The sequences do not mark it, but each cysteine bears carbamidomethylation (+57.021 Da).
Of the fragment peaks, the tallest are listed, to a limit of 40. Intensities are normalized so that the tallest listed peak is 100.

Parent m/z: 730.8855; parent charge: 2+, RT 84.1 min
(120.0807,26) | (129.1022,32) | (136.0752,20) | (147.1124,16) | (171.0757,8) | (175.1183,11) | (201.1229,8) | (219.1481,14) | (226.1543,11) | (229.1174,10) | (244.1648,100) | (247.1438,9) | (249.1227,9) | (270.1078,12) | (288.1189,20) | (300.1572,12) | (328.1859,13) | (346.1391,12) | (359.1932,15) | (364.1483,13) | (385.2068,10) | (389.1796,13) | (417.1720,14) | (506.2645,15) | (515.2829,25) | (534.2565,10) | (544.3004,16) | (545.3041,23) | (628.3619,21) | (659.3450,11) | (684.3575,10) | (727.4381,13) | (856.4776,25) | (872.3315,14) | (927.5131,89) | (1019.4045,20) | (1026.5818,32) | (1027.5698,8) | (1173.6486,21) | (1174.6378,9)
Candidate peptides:
1. AN(+0.98)TFVAEVIGVDPK (firm)
Modified residues: deamidation on N2
Formula: C66H105N15O22
Calculated mass: 1459.7559 Da
Protein: Malate dehydrogenase (AXG93_3384s1160, A0A176WH29)
Position in protein: 191-204
Order taken from the database: A1-T3, G10-V11
Assigned peaks:
(120.0807,26) Imm-F | (129.1022,32) y1-H2O+ | (136.0752,20) unassigned | (147.1124,16) y1+ | (171.0757,8) unassigned | (175.1183,11) unassigned | (201.1229,8) int(EV-CO) | (219.1481,14) int(FV-CO) | (226.1543,11) y2-H2O+ | (229.1174,10) int(EV) | (244.1648,100) y2+ | (247.1438,9) int(FV) | (249.1227,9) int(TF) | (270.1078,12) b3-H2O+ | (288.1189,20) b3+ | (300.1572,12) int(VAE) | (328.1859,13) unassigned | (346.1391,12) int(N(+0.98)TF-H2O) | (359.1932,15) y3+ | (364.1483,13) int(N(+0.98)TF) | (385.2068,10) int(IGVD) | (389.1796,13) unassigned | (417.1720,14) b4-H2O+ | (506.2645,15) a5+ | (515.2829,25) y5+ | (534.2565,10) b5+ | (544.3004,16) unassigned | (545.3041,23) unassigned | (628.3619,21) y6+ | (659.3450,11) unassigned | (684.3575,10) unassigned | (727.4381,13) y7+ | (856.4776,25) y8+ | (872.3315,14) unassigned | (927.5131,89) y9+ | (1019.4045,20) unassigned | (1026.5818,32) y10+ | (1027.5698,8) unassigned | (1173.6486,21) y11+ | (1174.6378,9) unassigned

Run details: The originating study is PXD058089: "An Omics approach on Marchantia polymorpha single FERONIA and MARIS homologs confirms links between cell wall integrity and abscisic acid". Source species: Marchantia polymorpha. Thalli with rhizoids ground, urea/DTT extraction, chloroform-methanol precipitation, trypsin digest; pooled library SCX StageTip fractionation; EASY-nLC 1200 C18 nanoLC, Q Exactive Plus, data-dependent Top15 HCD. Sample conditions: run type: fraction series; material: thallus with rhizoids; pooled conditions: Tak-1, Tak-2, Mpfer-1, Mpmri-1; extract: strong cation exchange fractionation; fraction: SCX fraction 5. Protease: trypsin. Note that the data were acquired on Q Exactive Plus with HCD fragmentation.